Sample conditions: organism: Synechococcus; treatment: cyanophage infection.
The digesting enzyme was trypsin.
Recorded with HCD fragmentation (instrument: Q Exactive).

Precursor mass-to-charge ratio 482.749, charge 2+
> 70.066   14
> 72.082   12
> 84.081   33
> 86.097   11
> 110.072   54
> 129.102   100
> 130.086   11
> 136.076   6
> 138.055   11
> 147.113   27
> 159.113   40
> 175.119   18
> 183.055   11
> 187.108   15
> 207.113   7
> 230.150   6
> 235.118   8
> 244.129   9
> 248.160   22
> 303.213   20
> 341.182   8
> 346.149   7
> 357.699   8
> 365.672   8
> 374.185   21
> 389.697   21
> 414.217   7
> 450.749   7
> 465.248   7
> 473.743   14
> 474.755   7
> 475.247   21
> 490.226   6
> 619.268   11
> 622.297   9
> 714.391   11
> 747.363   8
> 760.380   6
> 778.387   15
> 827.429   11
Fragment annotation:
y1	175.119
y2	303.213
y5	622.297
y7	778.387
y7(2+)	389.697
b2	187.108
b3	244.129
y7-64	714.391
y7-18	760.380
y7-64(2+)	357.699
a2	159.113
p-64(2+)	450.749
p-18(2+)	473.743
imm V	72.082
imm K-17	84.081
Candidate: SVGVM(ox)GDKR 0.90; HPEYYKK 0.10
More than one sequence is compatible with the scan.
PTMs: oxidation on M5; Monoisotopic mass: 963.4808 Da; Measured neutral mass: 963.483 Da; Order not shown by the fragments: S1-V2, M5-D7